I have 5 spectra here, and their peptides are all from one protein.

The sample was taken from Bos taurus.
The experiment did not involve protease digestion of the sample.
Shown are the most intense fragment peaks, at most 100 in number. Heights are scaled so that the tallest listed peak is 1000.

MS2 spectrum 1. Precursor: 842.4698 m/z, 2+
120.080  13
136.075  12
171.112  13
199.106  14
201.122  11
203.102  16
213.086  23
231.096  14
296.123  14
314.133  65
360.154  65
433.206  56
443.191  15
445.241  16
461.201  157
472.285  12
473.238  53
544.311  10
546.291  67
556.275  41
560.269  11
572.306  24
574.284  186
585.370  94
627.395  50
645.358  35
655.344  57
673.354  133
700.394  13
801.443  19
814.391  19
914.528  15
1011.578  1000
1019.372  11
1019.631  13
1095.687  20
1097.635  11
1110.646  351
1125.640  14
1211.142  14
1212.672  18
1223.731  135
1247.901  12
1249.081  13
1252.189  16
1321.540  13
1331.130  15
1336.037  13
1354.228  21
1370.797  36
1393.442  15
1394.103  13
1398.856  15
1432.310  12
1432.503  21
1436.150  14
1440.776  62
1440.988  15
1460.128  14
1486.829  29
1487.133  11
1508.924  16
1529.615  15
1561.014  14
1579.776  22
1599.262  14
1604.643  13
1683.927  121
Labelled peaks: 203.102 (y2 +PS) | 472.285 (y4 +RI) | 585.370 (y5 +L) | 700.394 (y6 +D) | 801.443 (y7 +T) | 914.528 (y8 +L) | 1011.578 (y9 +P) | 1110.646 (y10 +V) | 1223.731 (y11 +I) | 1370.797 (y12 +F) | 199.106 (b2 +TP) | 314.133 (b3 +D) | 461.201 (b4 +F) | 574.284 (b5 +I) | 673.354 (b6 +V) | 296.123 (b3-H2O) | 443.191 (b4-H2O) | 556.275 (b5-H2O) | 655.344 (b6-H2O) | 171.112 (a2) | 433.206 (a4) | 546.291 (a5) | 645.358 (a6) | 1683.927 (precursor) | 213.086 (int(PD)) | 360.154 (int(PDF)) | 473.238 (int(PDFI)) | 572.306 (int(PDFIV)) | 120.080 (Imm-F)
Best hit: TPDFIVPLTDLRIPS
Reliability: 0.99

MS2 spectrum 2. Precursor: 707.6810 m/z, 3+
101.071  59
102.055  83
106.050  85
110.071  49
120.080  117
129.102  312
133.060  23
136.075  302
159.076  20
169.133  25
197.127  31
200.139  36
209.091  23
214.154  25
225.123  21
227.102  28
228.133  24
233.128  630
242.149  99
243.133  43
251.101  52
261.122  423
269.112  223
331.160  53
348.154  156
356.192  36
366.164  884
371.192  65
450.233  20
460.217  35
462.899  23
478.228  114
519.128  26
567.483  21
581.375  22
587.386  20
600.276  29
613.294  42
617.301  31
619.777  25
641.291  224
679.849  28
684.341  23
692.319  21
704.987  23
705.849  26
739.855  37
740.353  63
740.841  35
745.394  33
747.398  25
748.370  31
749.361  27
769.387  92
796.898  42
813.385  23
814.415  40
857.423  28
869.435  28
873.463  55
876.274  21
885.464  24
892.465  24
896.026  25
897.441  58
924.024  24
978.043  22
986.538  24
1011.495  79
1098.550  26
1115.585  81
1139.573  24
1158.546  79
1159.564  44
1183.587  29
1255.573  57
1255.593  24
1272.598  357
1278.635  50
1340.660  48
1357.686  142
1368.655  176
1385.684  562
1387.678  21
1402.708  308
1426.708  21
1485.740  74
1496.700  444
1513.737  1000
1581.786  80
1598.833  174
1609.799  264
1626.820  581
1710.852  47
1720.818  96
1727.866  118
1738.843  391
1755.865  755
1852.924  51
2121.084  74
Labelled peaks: 106.050 (y1 +S) | 269.112 (y2 +Y) | 366.164 (y3 +P) | 331.160 (b3 +SDK) | 478.228 (b4 +F) | 641.291 (b5 +Y) | 769.387 (b6 +K) | 897.441 (b7 +Q) | 1011.495 (b8 +N) | 1158.546 (b9 +F) | 1272.598 (b10 +N) | 1385.684 (b11 +L) | 1513.737 (b12 +Q) | 1626.820 (b13 +L) | 1755.865 (b14 +E) | 1852.924 (b15 +P) | 251.101 (y2-H2O) | 348.154 (y3-H2O) | 460.217 (b4-H2O) | 1255.573 (b10-NH3) | 1368.655 (b11-NH3) | 684.341 (b11-H2O²⁺) | 1496.700 (b12-NH3) | 748.370 (b12-H2O²⁺) | 1609.799 (b13-NH3) | 1738.843 (b14-NH3) | 869.435 (b14-H2O²⁺) | 450.233 (a4) | 613.294 (a5) | 1357.686 (a11) | 1485.740 (a12) | 1598.833 (a13) | 1727.866 (a14) | 200.139 (int(NL-CO)) | 209.091 (int(EP-H2O)) | 214.154 (int(LQ-CO)) | 225.123 (int(LE-H2O)) | 227.102 (int(EP)) | 228.133 (int(NL)) | 233.128 (int(PY-CO)) | 242.149 (int(LQ)) | 243.133 (int(LE)) | 261.122 (int(PY)) | 356.192 (int(NLQ)) | 371.192 (int(QLE)) | 101.071 (Imm-Q) | 102.055 (Imm-E) | 120.080 (Imm-F) | 136.075 (Imm-Y)
Best hit: SDKFYKQNFNLQLEPYS
Reliability: 0.99

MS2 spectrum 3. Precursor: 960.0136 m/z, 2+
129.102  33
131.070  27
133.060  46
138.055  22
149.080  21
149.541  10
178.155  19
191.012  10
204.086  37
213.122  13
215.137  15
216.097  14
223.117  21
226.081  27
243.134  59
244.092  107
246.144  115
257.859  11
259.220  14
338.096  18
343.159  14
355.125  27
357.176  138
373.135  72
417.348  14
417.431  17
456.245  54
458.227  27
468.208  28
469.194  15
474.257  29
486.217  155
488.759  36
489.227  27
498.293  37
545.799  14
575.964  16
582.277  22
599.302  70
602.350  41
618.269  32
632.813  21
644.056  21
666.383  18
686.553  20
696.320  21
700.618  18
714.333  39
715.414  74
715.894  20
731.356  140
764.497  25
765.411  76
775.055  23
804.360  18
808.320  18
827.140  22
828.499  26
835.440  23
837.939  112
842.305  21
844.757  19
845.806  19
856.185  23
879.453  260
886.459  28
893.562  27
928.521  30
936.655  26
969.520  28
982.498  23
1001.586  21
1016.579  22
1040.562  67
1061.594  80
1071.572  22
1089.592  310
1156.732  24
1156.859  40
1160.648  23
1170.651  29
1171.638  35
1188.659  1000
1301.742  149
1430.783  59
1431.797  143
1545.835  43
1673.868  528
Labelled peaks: 133.060 (y1 +N) | 246.144 (y2 +L) | 489.227 (y4 +NE) | 618.269 (y5 +E) | 731.356 (y6 +L) | 1040.562 (y9 +PLV) | 474.257 (b5) | 602.350 (b6 +K) | 765.411 (b7 +Y) | 879.453 (b8 +N) | 488.759 (b9²⁺ +P) | 1089.592 (b10 +L) | 1188.659 (b11 +V) | 1301.742 (b12 +L) | 1430.783 (b13 +E) | 715.894 (b13²⁺) | 1673.868 (b15 +NE) | 357.176 (y3-H2O) | 714.333 (y6-NH3) | 343.159 (b4-H2O) | 456.245 (b5-H2O) | 1071.572 (b10-H2O) | 1170.651 (b11-H2O) | 1171.638 (b11-NH3) | 1061.594 (a10) | 215.137 (int(LE-CO)) | 216.097 (int(EN-CO)) | 226.081 (int(EN-H2O)) | 243.134 (int(LE)) | 244.092 (int(EN)) | 355.125 (int(ENE-H2O)) | 373.135 (int(ENE)) | 486.217 (int(LENE)) | 666.383 (int(PLVLEN))
Best hit: ATTSLKYNPLVLENELN
Reliability: 0.99

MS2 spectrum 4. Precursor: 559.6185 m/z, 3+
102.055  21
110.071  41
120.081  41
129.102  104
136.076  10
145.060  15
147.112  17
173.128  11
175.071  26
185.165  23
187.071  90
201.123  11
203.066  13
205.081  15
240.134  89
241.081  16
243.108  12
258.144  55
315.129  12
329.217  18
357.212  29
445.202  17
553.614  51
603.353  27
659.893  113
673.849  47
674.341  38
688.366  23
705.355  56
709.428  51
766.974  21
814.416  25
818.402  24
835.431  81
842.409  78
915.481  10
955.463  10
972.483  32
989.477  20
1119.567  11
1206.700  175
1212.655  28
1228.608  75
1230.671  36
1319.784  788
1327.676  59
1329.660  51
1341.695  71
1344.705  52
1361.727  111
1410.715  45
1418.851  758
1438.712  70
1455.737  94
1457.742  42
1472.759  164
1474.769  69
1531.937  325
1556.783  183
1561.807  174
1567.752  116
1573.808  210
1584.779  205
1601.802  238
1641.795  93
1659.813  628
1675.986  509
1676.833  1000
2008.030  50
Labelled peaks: 205.081 (y2 +EG) | 688.366 (y6) | 835.431 (y7 +F) | 972.483 (y8 +H) | 1119.567 (y9 +F) | 673.849 (y11²⁺ +NI) | 1474.769 (y12 +K) | 1561.807 (y13 +S) | 203.066 (b2 +DS) | 445.202 (b4 +KN) | 705.355 (b6 +IF) | 842.409 (b7 +H) | 989.477 (b8 +F) | 1230.671 (b10 +KI) | 1344.705 (b11 +N) | 1472.759 (b12 +Q) | 1601.802 (b13 +E) | 187.071 (y2-H2O) | 315.129 (y3-H2O) | 818.402 (y7-NH3) | 955.463 (y8-NH3) | 1329.660 (y11-NH3) | 1457.742 (y12-NH3) | 1212.655 (b10-H2O) | 1327.676 (b11-NH3) | 1455.737 (b12-NH3) | 1584.779 (b13-NH3) | 175.071 (a2) | 814.416 (a7) | 1573.808 (a13) | 553.614 (precursor-H2O³⁺) | 1676.833 (precursor) | 102.055 (Imm-E) | 110.071 (Imm-H) | 120.081 (Imm-F)
Best hit: DSKNIFHFKINQEG
Reliability: 0.99

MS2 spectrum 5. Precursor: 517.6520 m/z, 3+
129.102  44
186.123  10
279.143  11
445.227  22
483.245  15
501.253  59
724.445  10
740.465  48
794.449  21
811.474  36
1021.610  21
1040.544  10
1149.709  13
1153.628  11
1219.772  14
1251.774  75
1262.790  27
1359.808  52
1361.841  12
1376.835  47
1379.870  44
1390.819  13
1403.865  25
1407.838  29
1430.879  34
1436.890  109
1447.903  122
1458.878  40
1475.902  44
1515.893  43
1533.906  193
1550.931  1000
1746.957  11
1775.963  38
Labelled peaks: 740.465 (y7) | 1251.774 (y11) | 1379.870 (y12 +K) | 1436.890 (y13 +G) | 811.474 (b7) | 1021.610 (b9 +PL) | 1149.709 (b10 +K) | 1262.790 (b11 +L) | 1376.835 (b12 +N) | 1475.902 (b13 +V) | 794.449 (b7-NH3) | 1359.808 (b12-NH3) | 1458.878 (b13-NH3) | 1447.903 (a13) | 1550.931 (precursor)
Best hit: NGKLRLEPLKLNVG
Reliability: 0.99

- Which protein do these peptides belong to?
  Apolipoprotein B (APOB, E1BNR0).